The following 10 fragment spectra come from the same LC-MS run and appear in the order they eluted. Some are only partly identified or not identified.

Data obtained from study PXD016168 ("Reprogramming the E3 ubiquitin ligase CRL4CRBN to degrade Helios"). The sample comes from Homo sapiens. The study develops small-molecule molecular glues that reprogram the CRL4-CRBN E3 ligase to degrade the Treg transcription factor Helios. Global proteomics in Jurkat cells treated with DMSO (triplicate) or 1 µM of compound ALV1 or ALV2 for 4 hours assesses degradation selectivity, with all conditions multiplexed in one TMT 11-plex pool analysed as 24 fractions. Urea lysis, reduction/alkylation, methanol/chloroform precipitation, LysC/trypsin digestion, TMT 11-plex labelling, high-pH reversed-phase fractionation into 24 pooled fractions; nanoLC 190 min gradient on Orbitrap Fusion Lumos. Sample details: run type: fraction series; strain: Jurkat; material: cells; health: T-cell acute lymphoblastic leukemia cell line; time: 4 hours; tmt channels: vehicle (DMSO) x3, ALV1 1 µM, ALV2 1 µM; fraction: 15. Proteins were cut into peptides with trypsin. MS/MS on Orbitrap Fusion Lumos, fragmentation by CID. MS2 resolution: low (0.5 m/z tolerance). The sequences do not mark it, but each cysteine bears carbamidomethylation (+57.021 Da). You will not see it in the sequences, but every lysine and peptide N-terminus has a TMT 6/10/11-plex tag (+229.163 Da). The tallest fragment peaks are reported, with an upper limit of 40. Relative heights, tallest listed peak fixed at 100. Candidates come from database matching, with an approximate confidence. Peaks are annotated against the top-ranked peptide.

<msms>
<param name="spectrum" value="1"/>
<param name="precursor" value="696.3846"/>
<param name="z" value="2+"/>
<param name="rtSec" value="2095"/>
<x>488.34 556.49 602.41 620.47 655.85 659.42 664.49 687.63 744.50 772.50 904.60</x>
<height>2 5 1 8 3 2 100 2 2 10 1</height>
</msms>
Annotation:
620.47 y(3)
904.60 y(6)
488.34 b(2)
659.42 b(4)
772.50 b(5)
744.50 a(5)
687.63 parent-18^2
Interpretation: EENGIPM[Oxidation]K
Confidence: 90%
Molecular formula: C54[13C]8H104N12[15N]2O19S
Calculated monoisotopic mass: 1390.7532 Da
From protein: Inorganic pyrophosphatase 2, mitochondrial (PPA2, Q9H2U2)
Order taken from the database: E1-E2, N3-G4, P6-K8

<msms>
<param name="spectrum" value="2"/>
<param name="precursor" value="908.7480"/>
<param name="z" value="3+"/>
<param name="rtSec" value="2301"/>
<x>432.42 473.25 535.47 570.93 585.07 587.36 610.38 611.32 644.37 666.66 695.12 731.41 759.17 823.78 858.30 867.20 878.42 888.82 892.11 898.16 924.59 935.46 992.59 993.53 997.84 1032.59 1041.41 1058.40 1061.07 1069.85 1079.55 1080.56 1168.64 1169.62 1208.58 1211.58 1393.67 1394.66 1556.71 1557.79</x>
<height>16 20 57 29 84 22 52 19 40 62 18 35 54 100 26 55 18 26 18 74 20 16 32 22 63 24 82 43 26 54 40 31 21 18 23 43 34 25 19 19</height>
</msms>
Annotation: none
Interpretation: not identified

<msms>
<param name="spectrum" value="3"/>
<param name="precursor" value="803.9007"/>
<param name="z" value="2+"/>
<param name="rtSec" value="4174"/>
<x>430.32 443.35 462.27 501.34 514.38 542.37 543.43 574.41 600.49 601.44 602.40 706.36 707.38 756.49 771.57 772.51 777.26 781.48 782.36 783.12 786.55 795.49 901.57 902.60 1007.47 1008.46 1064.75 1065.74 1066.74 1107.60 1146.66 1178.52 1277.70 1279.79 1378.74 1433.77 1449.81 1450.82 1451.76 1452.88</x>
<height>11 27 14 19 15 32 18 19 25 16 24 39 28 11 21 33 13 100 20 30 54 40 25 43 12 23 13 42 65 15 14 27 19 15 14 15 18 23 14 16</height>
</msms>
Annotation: none
Interpretation: no reliable match

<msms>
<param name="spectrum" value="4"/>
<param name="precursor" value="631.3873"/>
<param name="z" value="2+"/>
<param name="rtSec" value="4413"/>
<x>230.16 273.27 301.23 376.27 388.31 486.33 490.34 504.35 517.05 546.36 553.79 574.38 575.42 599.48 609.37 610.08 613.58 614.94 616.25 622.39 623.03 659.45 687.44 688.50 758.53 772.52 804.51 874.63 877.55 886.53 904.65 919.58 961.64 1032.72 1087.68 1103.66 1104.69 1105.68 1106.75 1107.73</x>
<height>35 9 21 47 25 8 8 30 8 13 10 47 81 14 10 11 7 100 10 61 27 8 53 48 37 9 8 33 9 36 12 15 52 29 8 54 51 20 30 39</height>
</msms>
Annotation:
376.27 y(1)
504.35 y(2)
575.42 y(3)
688.50 y(4)
874.63 y(5)
961.64 y(6)
301.23 b(1)
388.31 b(2)
574.38 b(3)
687.44 b(4)
758.53 b(5)
886.53 b(6)
486.33 y(2)-18
273.27 a(1)
546.36 a(3)
659.45 a(4)
622.39 parent-18^2
Interpretation: ASWIAQK
Confidence: 90%
Molecular formula: C53[13C]8H98N12[15N]2O14
Calculated monoisotopic mass: 1260.7596 Da
From protein: Di-N-acetylchitobiase (CTBS, Q01459)
Order taken from the database: none

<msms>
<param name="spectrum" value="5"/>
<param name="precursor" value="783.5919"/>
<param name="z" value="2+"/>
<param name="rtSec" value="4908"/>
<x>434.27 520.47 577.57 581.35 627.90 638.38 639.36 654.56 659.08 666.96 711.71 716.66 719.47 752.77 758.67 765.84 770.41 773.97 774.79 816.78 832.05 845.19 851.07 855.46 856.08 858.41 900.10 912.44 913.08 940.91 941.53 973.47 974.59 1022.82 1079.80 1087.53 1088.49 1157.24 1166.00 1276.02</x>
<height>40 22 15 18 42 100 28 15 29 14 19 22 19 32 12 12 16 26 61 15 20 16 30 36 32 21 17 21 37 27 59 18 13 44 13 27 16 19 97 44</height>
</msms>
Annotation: none
Interpretation: not identified

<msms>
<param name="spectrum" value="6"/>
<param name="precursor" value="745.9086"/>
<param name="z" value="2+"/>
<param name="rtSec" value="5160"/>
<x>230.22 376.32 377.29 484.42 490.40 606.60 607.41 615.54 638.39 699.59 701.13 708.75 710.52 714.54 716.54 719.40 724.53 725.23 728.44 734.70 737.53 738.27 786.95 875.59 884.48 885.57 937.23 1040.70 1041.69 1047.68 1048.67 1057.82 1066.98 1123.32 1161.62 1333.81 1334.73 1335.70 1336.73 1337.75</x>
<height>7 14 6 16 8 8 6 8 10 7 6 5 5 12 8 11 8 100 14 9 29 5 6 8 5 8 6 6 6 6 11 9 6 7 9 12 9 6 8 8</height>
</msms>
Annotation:
376.32 y(1)
490.40 y(2)
724.53 y(4)
884.48 y(5)
1047.68 y(6)
Interpretation: TLYCFSNK
Confidence: 85%
Other contenders: other 15%
Molecular formula: C62[13C]8H109N13[15N]2O18S
Calculated monoisotopic mass: 1489.8005 Da
From protein: Zinc finger and BTB domain-containing protein 10 (ZBTB10, Q96DT7)
Order taken from the database: T1-L2, F5-S6

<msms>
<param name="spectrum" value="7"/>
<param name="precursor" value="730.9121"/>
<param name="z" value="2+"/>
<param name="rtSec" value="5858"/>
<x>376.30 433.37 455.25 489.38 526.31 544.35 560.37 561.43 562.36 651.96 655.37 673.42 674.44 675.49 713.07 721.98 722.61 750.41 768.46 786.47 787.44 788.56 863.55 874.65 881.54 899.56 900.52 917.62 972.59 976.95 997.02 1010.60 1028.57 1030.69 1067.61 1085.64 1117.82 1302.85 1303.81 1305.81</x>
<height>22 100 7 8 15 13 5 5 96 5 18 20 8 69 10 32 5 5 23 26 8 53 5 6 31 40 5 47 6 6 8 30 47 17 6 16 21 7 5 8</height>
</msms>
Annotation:
376.30 y(1)
433.37 y(2)
562.36 y(3)
675.49 y(4)
788.56 y(5)
917.62 y(6)
544.35 b(3)
673.42 b(4)
786.47 b(5)
899.56 b(6)
1028.57 b(7)
1085.64 b(8)
526.31 b(3)-18
655.37 b(4)-18
768.46 b(5)-18
881.54 b(6)-18
1010.60 b(7)-18
1067.61 b(8)-18
721.98 parent-18^2
674.44 b(4) isotope
787.44 b(5) isotope
Interpretation: CPGEIIEGK
Confidence: 90%
Molecular formula: C58[13C]8H111N13[15N]2O19S
Calculated monoisotopic mass: 1459.8110 Da
From protein: D-dopachrome decarboxylase-like protein (DDTL, A6NHG4)
Order taken from the database: C1-G3

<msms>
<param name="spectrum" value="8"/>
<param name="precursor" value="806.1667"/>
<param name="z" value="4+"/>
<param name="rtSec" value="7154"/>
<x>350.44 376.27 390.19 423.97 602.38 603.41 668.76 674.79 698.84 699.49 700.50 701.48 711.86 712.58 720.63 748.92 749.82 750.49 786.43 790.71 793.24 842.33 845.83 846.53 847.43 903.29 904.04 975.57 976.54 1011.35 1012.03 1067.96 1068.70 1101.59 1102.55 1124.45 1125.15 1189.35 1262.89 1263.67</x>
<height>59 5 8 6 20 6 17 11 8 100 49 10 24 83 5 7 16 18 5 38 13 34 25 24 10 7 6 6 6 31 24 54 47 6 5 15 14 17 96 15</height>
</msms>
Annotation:
376.27 y(1)
602.38 y(3)
699.49 y(4)
350.44 y(4)^2
846.53 y(5)
423.97 y(5)^2
975.57 y(6)
711.86 b(12)^2
845.83 b(15)^2
903.29 b(16)^2
1011.35 b(18)^2
1067.96 b(19)^2
603.41 y(3) isotope
700.50 y(4) isotope
847.43 y(5) isotope
Interpretation: TDPGTATNHQGLPAVDSEILEM[Oxidation]PPEK
Confidence: 90%
Molecular formula: C133[13C]8H227N33[15N]2O48S
Calculated monoisotopic mass: 3220.6328 Da
From protein: UBX domain-containing protein 7 (UBXN7, O94888)
Order taken from the database: T1-L12, P13-V15, S17-E18, P24-E25

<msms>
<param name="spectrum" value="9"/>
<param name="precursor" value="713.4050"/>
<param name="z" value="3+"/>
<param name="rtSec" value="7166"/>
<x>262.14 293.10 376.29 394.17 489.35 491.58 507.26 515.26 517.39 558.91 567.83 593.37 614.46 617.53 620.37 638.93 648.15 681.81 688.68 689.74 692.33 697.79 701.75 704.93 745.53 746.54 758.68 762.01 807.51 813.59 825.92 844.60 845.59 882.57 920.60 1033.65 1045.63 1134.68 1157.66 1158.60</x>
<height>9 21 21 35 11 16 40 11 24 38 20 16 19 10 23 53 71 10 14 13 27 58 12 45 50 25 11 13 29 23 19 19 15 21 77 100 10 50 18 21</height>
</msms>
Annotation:
376.29 y(1)
617.53 y(3)
745.53 y(5)
844.60 y(6)
491.58 y(7)^2
517.39 b(3)
1157.66 b(8)
648.15 b(9)^2
697.79 b(10)^2
825.92 b(13)^2
638.93 b(9)-18^2
489.35 y(2) or a(3)
688.68 y(4) or b(10)-18^2
746.54 y(5) isotope
Interpretation: SLSSYNYIHVGAQLK
Confidence: 95%
Molecular formula: C92[13C]8H158N22[15N]2O27
Calculated monoisotopic mass: 2137.1937 Da
From protein: Unconventional myosin-Id (MYO1D, O94832)
Order taken from the database: S1-S3, S4-I8, G11-A12

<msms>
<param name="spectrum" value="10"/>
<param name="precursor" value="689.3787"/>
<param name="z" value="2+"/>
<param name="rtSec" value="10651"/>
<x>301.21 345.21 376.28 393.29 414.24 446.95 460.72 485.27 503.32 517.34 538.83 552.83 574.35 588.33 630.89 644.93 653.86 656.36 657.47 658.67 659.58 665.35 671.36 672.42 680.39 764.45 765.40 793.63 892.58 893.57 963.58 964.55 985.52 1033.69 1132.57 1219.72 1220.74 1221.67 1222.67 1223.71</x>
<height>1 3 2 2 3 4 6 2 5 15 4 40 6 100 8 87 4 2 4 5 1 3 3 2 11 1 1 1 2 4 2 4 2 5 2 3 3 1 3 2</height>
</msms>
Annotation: none
Interpretation: unknown